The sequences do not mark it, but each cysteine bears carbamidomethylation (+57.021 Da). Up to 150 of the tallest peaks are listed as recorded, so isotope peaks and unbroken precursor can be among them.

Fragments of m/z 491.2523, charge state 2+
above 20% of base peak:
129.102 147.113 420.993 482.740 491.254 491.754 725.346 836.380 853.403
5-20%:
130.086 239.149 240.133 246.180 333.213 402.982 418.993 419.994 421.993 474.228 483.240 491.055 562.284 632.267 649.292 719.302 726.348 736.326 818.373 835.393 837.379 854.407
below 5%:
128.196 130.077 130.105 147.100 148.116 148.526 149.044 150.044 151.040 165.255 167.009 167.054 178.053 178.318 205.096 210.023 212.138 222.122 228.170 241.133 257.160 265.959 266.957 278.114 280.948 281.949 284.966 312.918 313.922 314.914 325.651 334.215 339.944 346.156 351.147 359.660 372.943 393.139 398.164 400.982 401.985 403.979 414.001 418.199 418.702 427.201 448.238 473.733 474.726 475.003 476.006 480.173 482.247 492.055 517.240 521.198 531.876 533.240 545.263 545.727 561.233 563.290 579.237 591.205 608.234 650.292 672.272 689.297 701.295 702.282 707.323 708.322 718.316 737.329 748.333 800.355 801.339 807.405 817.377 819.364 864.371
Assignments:
y1 +K: 147.113
y2 +V: 246.180
y3 +S: 333.213
y4 +D: 448.238
y5 +N: 562.284
y6 +Y: 725.346
y7 +Q: 853.403
y7^2: 427.201
b2 +KQ: 257.160
b5 +YND: 649.292
b6 +S: 736.326
b7 +V: 835.393
b7^2: 418.199
y1-H2O: 129.102
y1-NH3: 130.086
y2-H2O: 228.170
y7-NH3: 836.380
b2-H2O: 239.149
b2-NH3: 240.133
b4-NH3: 517.240
b5-NH3: 632.267
b6-H2O: 718.316
b6-NH3: 719.302
b6-H2O^2: 359.660
b7-H2O: 817.377
b7-NH3: 818.373
precursor-H2O^2: 482.247
precursor-NH3^2: 482.740
precursor^2: 491.254
internal-YN: 278.114
internal-YND: 393.139
internal-YNDS: 480.173
internal-QYND: 521.198
y1-H2O isotope: 130.105
y1 isotope: 148.116
y3 isotope: 334.215
b7^2 isotope: 418.702
precursor-NH3^2 isotope: 483.240
precursor^2 isotope: 491.754
y5 isotope: 563.290
b5 isotope: 650.292
y6 isotope: 726.348
b6 isotope: 737.329
y7-NH3 isotope: 837.379
y7 isotope: 854.407
Best match: KQYNDSVK
Estimated confidence: 0.99
Chemical formula: C42H68N12O15
Calculated mass: 980.4927 Da
Mass error: -2.7 ppm
Explained intensity: 73%
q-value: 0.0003
Measured neutral mass: 980.490 Da

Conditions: Proteins were proteolysed with trypsin. The mass spectrometer used was LTQ Orbitrap Elite, with HCD as the fragmentation method.